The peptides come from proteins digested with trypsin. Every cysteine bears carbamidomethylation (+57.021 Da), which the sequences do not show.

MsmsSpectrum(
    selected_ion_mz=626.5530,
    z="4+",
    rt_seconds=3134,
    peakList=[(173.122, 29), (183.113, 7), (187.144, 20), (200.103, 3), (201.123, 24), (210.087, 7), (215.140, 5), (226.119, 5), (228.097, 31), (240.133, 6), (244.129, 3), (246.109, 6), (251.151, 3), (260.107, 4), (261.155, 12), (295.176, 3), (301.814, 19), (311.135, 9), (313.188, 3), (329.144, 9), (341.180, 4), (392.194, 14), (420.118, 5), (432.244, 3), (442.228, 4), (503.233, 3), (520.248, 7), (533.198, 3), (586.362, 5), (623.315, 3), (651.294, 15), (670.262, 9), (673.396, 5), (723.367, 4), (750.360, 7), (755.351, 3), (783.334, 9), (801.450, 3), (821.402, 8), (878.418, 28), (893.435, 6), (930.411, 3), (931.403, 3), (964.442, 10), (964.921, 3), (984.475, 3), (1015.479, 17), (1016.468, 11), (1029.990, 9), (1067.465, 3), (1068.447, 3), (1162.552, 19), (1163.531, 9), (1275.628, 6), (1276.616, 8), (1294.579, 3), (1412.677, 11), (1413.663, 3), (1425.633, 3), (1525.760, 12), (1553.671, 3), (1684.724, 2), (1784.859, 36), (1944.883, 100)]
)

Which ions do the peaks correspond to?
| m/z | ion |
|---|---|
| 261.155 | y2 +NK |
| 392.194 | y3 +M |
| 520.248 | y4 +Q |
| 651.294 | y5 +M |
| 750.360 | y6 +V |
| 821.402 | y7 +A |
| 878.418 | y8 +G |
| 1015.479 | y9 +H |
| 1162.552 | y10 +F |
| 1275.628 | y11 +L |
| 1412.677 | y12 +H |
| 1525.760 | y13 +L |
| 1784.859 | y16 +GSD |
| 1944.883 | y17 +C |
| 201.123 | b2 +VT |
| 244.129 | y2-NH3 |
| 503.233 | y4-NH3 |
| 964.442 | y17-NH3(2+) |
| 183.113 | b2-H2O |
| 240.133 | b3-H2O |
| 187.144 | int TI-CO |
| 215.140 | int TI |
| 228.097 | int TGS-H2O |
| 246.109 | int TGS |
| 251.151 | int LH |
| 260.107 | int MQ |
| 420.118 | int CGSD |

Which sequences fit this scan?
VTGSTICGSDLHLFHGAVMQMNK
Probability: 99%

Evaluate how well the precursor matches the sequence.
Expected m/z 626.5527; deviation +0.4 ppm.

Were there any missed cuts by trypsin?
None.

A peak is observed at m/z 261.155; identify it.
m/z 261.155 is due to y2, that is, the last 2 residues (NK), charge 1+.